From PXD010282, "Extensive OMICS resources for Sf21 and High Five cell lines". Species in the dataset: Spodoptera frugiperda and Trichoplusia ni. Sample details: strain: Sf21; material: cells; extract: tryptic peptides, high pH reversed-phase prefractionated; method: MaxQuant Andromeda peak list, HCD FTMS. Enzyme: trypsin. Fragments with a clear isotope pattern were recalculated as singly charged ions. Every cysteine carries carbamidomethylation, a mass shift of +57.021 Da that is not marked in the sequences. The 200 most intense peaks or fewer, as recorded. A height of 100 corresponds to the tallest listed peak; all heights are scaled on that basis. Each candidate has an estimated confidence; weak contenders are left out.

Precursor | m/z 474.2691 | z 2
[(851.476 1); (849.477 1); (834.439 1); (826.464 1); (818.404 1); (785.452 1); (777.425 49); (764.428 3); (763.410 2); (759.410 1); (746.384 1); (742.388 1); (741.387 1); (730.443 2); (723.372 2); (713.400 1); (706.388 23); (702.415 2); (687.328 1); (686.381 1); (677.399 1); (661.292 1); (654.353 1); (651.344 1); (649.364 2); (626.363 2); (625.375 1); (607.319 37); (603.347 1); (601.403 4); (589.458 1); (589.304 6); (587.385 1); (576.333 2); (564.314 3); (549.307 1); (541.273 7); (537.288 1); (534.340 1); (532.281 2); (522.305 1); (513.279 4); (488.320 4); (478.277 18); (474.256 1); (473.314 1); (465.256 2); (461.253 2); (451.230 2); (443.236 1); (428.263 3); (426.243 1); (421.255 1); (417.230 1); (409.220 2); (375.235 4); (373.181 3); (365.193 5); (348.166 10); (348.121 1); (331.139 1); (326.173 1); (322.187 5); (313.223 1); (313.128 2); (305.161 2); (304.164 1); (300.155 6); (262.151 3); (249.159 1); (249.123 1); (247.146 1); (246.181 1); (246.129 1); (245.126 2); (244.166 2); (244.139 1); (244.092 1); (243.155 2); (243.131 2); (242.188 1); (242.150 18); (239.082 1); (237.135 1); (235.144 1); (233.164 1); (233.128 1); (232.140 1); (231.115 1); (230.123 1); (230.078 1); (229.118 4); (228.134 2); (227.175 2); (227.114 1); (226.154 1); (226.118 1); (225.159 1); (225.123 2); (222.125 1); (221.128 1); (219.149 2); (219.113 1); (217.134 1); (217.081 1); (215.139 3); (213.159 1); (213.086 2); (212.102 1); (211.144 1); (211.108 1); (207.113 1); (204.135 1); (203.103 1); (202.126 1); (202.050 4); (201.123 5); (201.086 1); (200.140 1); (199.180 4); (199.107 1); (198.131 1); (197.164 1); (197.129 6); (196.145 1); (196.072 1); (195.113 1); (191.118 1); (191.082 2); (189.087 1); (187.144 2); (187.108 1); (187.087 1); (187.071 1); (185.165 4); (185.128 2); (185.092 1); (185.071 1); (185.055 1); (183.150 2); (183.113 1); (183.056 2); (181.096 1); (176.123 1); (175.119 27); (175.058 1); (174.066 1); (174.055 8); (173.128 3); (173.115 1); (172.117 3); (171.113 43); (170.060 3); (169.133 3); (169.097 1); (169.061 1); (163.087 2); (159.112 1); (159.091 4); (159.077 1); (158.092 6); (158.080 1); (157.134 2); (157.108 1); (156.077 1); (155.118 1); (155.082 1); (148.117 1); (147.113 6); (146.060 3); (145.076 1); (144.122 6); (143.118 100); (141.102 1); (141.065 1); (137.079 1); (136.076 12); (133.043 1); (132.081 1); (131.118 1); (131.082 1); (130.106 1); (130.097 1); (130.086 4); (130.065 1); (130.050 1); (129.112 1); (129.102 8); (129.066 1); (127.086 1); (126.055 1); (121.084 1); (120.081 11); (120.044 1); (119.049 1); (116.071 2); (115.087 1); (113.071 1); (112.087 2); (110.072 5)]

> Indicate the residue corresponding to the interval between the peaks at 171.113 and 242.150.
A difference of 71.037 is observed; it matches alanine (A), residue mass 71.037.

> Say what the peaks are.
175.119 [y1 +R]; 365.193 [y2 +W[Trp->Kynurenin]]; 478.277 [y3 +L]; 607.319 [y4 +E]; 304.164 [y4++]; 706.388 [y5 +V]; 777.425 [y6 +A]; 171.113 [b2 +GI]; 242.150 [b3 +A]; 157.108 [y1-H2O]; 158.092 [y1-NH3]; 348.166 [y2-NH3]; 461.253 [y3-NH3]; 589.304 [y4-H2O]; 759.410 [y6-H2O]; 143.118 [a2]; 157.134 [internal IA-CO]; 185.128 [internal IA]; 201.123 [internal VE-CO]; 211.108 [internal VE-H2O]; 229.118 [internal VE]; 300.155 [internal AVE]; 112.087 [imm(R-NH3)]; 159.091 [imm(W)]; 144.122 [a2 iso1]; 172.117 [b2 iso1]; 176.123 [y1 iso1]; 202.126 [internal VE-CO iso1]; 230.123 [internal VE iso1]; 243.155 [b3 iso1]

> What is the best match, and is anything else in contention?
GIAVELW[Trp->Kynurenin]R
Estimated confidence: 90%
Runners-up: none

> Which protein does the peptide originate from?
SFRICE_008013 (SFRICE_008013, A0A2H1WQD7, Spodoptera frugiperda), residues 22 to 29; it is shared, with other genes numbering 3.

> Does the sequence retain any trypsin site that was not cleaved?
None present.